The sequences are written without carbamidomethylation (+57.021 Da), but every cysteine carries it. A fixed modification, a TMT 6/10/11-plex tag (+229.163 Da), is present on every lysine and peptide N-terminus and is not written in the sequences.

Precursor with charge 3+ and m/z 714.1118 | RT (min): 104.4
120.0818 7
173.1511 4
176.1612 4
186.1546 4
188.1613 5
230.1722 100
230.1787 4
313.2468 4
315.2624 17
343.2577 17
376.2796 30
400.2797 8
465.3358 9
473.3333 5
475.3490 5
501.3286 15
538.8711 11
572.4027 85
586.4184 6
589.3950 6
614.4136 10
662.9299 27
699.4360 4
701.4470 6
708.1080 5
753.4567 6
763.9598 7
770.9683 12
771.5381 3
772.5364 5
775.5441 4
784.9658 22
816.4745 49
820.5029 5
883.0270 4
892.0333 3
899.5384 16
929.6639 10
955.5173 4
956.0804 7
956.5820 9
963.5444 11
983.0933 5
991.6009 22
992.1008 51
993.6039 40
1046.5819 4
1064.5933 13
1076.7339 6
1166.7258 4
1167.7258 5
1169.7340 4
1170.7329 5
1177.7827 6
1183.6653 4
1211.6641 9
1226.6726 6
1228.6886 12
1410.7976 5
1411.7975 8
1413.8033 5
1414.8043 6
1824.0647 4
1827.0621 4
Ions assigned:
  376.28 y1
  475.35 y2
  572.40 y3
  929.66 y4
  465.34 y4 2+
  1076.73 y5
  538.87 y5 2+
  1177.78 y6
  589.40 y6 2+
  662.93 y7 2+
  763.96 y9 2+
  820.50 y10 2+
  899.54 y12 2+
  343.26 b1
  400.28 b2
  501.33 b3
  614.41 b4
  701.45 b5
  816.47 b6
  963.54 b7
  1064.59 b8
  1211.66 b9
  784.97 b10 2+
  883.03 b12 2+
  1046.58 b8-H2O
  315.26 a1
  473.33 a3
  586.42 a4
  1183.67 a9
  708.11 precursor-H2O 3+
  753.46 FTFK internal
  120.08 imm. F
  230.17 cleaved tag
Top candidate: IGTLSDFTFKPVK [high]
Mods: only the fixed ones
Chemical formula: C93[13C]12H169N18[15N]3O25
Precursor mass error: +10.4 ppm
Bonds covered: 12 of 12
Protein's organism: Desulfitobacterium hafniense
Neutral mass: 2139.314 Da

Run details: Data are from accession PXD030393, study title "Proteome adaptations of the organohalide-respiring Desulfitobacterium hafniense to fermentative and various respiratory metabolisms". The origin of the sample is Desulfitobacterium hafniense DCB-2. Sample conditions: strain: DCB-2; material: cells; extract: OFF-Gel peptide fraction; fraction: 11. The peptides result from digestion with trypsin. Instrument and fragmentation method: Orbitrap Fusion Lumos, HCD.